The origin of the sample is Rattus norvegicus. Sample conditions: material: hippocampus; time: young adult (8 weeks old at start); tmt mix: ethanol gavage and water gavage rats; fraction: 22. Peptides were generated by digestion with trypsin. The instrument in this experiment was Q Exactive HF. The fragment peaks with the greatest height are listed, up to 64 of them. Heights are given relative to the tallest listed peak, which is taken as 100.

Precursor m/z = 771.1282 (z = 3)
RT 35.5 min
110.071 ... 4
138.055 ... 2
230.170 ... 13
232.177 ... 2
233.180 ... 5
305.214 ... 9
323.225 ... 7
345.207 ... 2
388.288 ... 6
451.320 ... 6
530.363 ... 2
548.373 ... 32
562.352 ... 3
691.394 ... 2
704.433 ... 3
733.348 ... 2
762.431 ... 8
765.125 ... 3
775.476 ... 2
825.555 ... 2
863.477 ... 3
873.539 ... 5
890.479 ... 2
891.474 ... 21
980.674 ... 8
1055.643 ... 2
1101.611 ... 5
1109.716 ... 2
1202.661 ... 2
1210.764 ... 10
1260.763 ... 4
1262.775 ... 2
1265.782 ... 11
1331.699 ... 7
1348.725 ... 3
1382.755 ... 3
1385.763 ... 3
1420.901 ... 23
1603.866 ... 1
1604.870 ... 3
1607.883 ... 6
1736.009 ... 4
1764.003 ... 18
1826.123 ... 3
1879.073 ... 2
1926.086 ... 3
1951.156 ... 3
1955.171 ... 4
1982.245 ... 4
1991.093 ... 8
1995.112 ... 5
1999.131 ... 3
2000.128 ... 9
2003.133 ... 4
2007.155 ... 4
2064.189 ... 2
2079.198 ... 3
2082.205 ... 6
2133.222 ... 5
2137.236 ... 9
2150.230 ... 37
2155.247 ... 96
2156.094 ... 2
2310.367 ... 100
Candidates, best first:
  AEEK[TMTpro]EPLTEK[TMTpro]PK[TMTpro] (99%)
PTMs: a TMTpro tag on K4, a TMTpro tag on K10 and a TMTpro tag on K12
Chemical formula: C85[13C]21H178N18[15N]6O31
Theoretical neutral mass: 2310.3616 Da
Cleavages seen: 9 of 11
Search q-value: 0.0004
Taxon: Rattus norvegicus
Neutral mass: 2310.363 Da
Explained peaks: 548.373 y2 | 1420.901 y7 | 891.474 b5 | 1764.003 b10 | 1210.764 y5 | 305.214 cleaved tag | 980.674 y3 | 762.431 b4 | 1331.699 b9 | 451.320 y1 | 873.539 int. PLTEK[TMTpro] | 1101.611 b7 | 1736.009 a10 | 1982.245 y9 | 765.125 precursor-H2O+++ | 704.433 y10+++ | 863.477 a5 | 1202.661 b8 | 530.363 y2-H2O | 1109.716 y4 | 691.394 int. EEK[TMTpro] | 775.476 y8++